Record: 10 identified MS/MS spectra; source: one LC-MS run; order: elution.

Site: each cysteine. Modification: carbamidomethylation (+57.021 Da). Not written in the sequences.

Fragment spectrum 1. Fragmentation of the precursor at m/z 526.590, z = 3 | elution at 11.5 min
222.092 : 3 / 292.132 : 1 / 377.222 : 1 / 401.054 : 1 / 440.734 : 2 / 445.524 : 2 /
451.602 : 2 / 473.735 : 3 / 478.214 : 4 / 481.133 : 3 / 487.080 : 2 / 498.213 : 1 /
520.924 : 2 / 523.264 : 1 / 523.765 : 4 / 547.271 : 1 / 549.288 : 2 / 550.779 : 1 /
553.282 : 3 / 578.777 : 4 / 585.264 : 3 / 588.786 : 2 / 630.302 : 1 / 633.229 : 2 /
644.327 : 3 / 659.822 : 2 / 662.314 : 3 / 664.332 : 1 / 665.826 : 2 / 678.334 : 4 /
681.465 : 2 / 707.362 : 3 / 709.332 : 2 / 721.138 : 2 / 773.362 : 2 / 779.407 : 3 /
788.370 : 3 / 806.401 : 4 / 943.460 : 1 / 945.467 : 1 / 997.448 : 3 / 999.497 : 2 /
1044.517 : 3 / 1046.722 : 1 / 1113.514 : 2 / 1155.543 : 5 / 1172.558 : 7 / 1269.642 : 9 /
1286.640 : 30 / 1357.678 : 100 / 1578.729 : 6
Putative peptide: GYAIETHQVTTSDR
Match probability: 99%
Modified residues: none
Formula: C66H104N20O25
Explained intensity: 62%
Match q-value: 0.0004
Observed mass: 1576.748 Da
Explained peaks: b3 at 292.132; precursor-NH3(3+) at 520.924; b10(2+) at 550.779; y10-NH3(2+) at 578.777; y6 at 678.334; y7 at 806.401; y8 at 943.460; b9 at 999.497; y9 at 1044.517; y10-H2O at 1155.543; y11 at 1286.640; y12 at 1357.678

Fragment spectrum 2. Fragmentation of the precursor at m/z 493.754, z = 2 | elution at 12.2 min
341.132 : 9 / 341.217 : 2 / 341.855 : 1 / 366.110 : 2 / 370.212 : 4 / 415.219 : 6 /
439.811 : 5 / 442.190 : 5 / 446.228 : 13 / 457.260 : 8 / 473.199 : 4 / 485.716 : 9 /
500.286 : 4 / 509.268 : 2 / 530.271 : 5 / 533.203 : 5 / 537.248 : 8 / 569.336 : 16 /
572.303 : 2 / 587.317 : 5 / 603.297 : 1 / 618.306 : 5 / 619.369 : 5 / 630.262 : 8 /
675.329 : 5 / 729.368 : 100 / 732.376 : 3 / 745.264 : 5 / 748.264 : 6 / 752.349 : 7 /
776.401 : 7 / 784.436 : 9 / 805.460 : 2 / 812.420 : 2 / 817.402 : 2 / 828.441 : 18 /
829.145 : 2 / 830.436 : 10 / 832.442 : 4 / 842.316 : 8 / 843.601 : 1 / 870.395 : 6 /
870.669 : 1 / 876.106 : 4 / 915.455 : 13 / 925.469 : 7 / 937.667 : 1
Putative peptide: ASVCDIPPK
Match probability: 99%
Modified residues: only the fixed ones
Formula: C42H71N11O14S
Explained intensity: 43%
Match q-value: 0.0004
Observed mass: 985.493 Da
Explained peaks: y3 at 341.217; b5 at 533.203; y5 at 569.336; y6 at 729.368; y7 at 828.441; y8 at 915.455

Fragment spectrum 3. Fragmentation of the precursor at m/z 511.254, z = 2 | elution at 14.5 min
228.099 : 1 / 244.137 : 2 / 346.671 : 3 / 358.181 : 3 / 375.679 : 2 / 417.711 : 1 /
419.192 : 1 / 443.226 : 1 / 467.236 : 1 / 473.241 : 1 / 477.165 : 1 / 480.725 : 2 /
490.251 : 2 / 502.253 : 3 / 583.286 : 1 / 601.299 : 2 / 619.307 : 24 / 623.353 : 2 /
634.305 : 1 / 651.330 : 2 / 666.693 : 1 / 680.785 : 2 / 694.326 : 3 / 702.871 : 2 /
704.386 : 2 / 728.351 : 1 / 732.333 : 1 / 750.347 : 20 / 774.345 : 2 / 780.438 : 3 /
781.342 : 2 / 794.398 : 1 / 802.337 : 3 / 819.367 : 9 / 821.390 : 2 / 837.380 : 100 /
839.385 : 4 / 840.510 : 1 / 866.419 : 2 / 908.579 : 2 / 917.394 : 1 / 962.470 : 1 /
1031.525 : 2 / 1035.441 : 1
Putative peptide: AISMEEVSR
Match probability: 90%
Modified residues: none
Formula: C41H72N12O16S
Explained intensity: 73%
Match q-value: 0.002
Observed mass: 1020.493 Da
Explained peaks: y6(2+) at 375.679; y7(2+) at 419.192; y4-NH3 at 473.241; internal SMEE at 477.165; precursor-H2O(2+) at 502.253; y5-H2O at 601.299; y5 at 619.307; y6-H2O at 732.333; y6 at 750.347; y7-H2O at 819.367; y7 at 837.380

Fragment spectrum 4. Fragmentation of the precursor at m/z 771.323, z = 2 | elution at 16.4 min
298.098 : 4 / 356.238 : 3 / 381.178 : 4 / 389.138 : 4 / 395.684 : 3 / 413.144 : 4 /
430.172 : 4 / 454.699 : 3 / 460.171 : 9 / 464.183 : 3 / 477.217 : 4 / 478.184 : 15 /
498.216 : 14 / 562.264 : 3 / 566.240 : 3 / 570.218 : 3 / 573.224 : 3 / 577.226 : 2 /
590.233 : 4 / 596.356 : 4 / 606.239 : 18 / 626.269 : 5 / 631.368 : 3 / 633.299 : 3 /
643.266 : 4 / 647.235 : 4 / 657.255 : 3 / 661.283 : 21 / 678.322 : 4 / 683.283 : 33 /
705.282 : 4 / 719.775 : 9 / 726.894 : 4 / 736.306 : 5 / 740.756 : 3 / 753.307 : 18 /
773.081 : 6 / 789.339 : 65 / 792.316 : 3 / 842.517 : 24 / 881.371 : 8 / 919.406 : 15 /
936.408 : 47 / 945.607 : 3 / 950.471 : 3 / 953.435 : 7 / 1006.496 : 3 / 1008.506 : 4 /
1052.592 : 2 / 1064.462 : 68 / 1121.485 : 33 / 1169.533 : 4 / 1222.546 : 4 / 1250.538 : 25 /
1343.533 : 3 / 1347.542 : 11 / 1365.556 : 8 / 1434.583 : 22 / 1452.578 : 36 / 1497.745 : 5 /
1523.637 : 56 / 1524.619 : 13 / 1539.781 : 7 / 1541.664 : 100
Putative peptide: CHVTYQFQGEDSA
Match probability: 99%
Modified residues: only the fixed ones
Formula: C65H92N18O24S
Explained intensity: 56%
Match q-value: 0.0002
From protein: Ubiquitin-40S ribosomal protein S27a (L914_10173, W2IXD3)
Observed mass: 1540.631 Da
Explained peaks: b2 at 298.098; y5-H2O at 460.171; y5 at 478.184; b4 at 498.216; y6 at 606.239; b5-H2O at 643.266; b5 at 661.283; b11(2+) at 683.283; y7 at 753.307; b6 at 789.339; y8 at 881.371; b7 at 936.408; b8 at 1064.462; b9 at 1121.485; b10 at 1250.538; b11-H2O at 1347.542; b11 at 1365.556; b12-H2O at 1434.583; b12 at 1452.578

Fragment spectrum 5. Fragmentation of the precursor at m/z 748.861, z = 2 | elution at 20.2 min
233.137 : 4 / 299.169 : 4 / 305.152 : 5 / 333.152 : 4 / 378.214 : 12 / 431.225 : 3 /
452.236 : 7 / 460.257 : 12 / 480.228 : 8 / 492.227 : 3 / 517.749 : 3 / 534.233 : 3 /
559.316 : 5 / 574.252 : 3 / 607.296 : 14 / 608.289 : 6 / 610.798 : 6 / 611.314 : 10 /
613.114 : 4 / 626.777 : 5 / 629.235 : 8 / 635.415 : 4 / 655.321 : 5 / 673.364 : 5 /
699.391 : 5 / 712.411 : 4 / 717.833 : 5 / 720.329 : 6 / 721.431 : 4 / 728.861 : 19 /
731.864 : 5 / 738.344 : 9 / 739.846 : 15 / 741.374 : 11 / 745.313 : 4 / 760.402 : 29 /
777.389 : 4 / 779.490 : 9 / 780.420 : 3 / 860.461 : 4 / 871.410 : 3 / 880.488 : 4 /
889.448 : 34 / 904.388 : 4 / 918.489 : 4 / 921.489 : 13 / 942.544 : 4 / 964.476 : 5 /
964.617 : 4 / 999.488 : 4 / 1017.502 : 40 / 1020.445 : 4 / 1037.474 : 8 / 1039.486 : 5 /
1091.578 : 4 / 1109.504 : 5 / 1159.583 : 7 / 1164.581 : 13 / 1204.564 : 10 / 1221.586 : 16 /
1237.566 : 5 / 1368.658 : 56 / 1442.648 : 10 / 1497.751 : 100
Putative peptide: GAFGFQESNVANQK
Match probability: 99%
Modified residues: none
Formula: C65H97N19O22
Explained intensity: 42%
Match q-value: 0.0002
Observed mass: 1495.707 Da
Explained peaks: b4 at 333.152; y4 at 460.257; b5 at 480.228; y5 at 559.316; b6 at 608.289; y6 at 673.364; precursor-H2O(2+) at 739.846; y7 at 760.402; y8-H2O at 871.410; y8 at 889.448; y9-H2O at 999.488; y9 at 1017.502; b10-NH3 at 1020.445; b10 at 1037.474; y10 at 1164.581; y11-NH3 at 1204.564; y11 at 1221.586; y12 at 1368.658

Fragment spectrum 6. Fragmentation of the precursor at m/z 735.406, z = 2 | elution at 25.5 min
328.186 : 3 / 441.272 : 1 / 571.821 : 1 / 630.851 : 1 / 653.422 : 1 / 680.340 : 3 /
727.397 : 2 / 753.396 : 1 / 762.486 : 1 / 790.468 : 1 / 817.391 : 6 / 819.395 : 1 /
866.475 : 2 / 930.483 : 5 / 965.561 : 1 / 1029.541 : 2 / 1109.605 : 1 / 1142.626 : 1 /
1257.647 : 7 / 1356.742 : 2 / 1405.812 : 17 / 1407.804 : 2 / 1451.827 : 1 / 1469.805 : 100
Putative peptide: LVDLVLHM[Oxidation]ATVDK
Match probability: 99%
Modified residues: oxidation on M8
Formula: C65H112N16O20S
Explained intensity: 84%
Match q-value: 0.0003
Observed mass: 1468.797 Da
Explained peaks: b3 at 328.186; b4 at 441.272; y10(2+) at 571.821; b6 at 653.422; y6 at 680.340; y7-CH4SO at 753.396; a7 at 762.486; b7 at 790.468; y7 at 817.391; y8-CH4SO at 866.475; y8 at 930.483; y9 at 1029.541; b10 at 1109.605; y10 at 1142.626; y11 at 1257.647; y12 at 1356.742; precursor at 1469.805

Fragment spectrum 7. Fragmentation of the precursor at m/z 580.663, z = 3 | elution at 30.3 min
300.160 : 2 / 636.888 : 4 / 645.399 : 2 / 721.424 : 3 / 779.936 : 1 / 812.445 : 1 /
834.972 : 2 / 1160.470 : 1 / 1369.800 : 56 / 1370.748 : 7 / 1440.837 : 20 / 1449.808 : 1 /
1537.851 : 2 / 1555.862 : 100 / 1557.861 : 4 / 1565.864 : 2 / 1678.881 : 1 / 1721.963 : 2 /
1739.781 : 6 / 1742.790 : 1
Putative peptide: ALDAPQRPFVSILGGAK
Match probability: 90%
Modified residues: none
Formula: C79H130N22O22
Explained intensity: 84%
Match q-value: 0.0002
From protein: Phosphoglycerate kinase (AM587_10005329, W2GFK5)
Observed mass: 1738.967 Da
Explained peaks: b3 at 300.160; y7 at 645.399; y16(2+) at 834.972; y13 at 1369.800; y14 at 1440.837; y15-H2O at 1537.851; y15 at 1555.862

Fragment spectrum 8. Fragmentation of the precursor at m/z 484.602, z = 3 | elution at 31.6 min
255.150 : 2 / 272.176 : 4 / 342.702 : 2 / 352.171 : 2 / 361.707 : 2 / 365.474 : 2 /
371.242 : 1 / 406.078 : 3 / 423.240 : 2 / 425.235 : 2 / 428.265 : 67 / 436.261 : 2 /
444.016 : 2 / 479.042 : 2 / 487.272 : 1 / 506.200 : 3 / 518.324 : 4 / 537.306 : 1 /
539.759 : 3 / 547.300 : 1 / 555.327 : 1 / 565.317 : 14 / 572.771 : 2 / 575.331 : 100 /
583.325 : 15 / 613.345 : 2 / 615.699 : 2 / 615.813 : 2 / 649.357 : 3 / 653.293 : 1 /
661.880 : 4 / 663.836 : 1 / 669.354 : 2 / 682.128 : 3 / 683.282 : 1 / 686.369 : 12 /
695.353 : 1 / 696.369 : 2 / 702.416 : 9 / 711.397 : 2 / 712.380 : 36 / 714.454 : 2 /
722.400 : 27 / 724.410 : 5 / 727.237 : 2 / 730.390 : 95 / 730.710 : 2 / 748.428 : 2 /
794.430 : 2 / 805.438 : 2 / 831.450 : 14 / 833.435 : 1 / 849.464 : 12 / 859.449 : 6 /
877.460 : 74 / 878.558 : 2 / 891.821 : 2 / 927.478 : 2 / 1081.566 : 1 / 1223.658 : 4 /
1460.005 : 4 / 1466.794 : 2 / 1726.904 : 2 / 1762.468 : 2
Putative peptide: EVRPTFFFGVPR
Match probability: 99%
Modified residues: none
Formula: C70H102N18O16
Explained intensity: 79%
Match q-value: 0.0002
Observed mass: 1450.784 Da
Explained peaks: y2-NH3 at 255.150; y2 at 272.176; y6(2+) at 361.707; y3 at 371.242; y4 at 428.265; a5 at 555.327; b5-H2O at 565.317; y5 at 575.331; b5 at 583.325; y11(2+) at 661.880; b6-H2O at 712.380; y6 at 722.400; b6 at 730.390; a7 at 849.464; b7-H2O at 859.449; b7 at 877.460; b9 at 1081.566; y10 at 1223.658

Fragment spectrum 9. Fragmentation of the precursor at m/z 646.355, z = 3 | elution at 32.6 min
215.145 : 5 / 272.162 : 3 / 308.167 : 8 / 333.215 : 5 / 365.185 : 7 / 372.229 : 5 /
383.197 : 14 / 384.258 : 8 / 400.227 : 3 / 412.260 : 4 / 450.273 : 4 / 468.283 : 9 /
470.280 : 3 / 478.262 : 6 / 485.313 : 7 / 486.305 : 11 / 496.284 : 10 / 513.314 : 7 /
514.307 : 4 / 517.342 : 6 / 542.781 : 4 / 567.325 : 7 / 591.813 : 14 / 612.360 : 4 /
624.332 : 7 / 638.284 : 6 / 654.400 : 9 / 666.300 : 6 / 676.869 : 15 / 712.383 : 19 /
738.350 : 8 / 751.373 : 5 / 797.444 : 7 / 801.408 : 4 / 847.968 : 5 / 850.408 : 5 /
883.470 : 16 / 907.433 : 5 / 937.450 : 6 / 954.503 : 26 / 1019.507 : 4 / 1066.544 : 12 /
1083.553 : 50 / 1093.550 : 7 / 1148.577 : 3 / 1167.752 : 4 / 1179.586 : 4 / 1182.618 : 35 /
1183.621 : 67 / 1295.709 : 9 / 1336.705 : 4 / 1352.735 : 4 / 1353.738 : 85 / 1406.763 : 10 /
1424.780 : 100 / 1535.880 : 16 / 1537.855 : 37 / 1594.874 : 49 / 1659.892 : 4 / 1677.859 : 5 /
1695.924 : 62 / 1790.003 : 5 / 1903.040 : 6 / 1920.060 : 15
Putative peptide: ELTGLAGIVEADNHALSVK
Match probability: 99%
Modified residues: none
Formula: C84H141N23O29
Explained intensity: 32%
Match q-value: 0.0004
Observed mass: 1936.043 Da
Explained peaks: a2 at 215.145; internal LTG at 272.162; y3 at 333.215; b4-H2O at 383.197; b5-H2O at 496.284; y5 at 517.342; b6-H2O at 567.325; y11(2+) at 591.813; b7-H2O at 624.332; y6 at 654.400; y13(2+) at 676.869; y14(2+) at 712.383; y16(2+) at 797.444; y17(2+) at 847.968; y8 at 883.470; y9 at 954.503; y10-NH3 at 1066.544; y10 at 1083.553; y11 at 1182.618; y12 at 1295.709; y13 at 1352.735; y14-NH3 at 1406.763; y18-H2O at 1790.003

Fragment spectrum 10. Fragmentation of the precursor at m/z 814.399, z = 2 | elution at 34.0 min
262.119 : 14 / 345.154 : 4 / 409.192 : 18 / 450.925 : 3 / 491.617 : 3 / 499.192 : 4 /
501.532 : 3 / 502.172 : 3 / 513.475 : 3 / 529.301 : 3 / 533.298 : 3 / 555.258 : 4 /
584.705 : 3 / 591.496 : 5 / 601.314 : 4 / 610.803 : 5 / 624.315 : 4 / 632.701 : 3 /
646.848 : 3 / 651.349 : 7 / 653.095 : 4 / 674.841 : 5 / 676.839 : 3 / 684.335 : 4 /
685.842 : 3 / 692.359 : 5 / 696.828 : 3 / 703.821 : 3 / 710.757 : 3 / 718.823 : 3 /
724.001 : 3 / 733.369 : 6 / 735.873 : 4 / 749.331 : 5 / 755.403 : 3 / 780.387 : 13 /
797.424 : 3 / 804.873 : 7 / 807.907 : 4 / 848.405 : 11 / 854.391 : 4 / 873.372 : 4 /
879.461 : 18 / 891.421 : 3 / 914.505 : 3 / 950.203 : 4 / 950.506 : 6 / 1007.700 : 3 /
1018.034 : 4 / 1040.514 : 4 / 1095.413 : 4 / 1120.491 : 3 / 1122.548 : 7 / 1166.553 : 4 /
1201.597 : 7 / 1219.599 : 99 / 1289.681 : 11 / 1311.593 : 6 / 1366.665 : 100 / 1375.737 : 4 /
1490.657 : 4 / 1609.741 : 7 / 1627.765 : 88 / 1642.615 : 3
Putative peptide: FNFPDGAVELYAER
Match probability: 99%
Modified residues: none
Formula: C75H106N18O23
Explained intensity: 52%
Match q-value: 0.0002
Observed mass: 1626.783 Da
Explained peaks: b2 at 262.119; b3 at 409.192; y5 at 651.349; y12-H2O(2+) at 674.841; b7 at 749.331; y6 at 780.387; b8 at 848.405; y7 at 879.461; y8 at 950.506; y10 at 1122.548; y11-H2O at 1201.597; y11 at 1219.599; y12 at 1366.665

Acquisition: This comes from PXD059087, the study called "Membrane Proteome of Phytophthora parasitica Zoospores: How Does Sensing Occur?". Biological source: Phytophthora nicotianae. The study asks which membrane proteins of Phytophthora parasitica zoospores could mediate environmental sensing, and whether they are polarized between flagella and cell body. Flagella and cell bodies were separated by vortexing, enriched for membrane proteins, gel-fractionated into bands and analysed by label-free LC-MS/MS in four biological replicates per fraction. The proteins were cleaved with trypsin. Spectra from timsTOF Pro.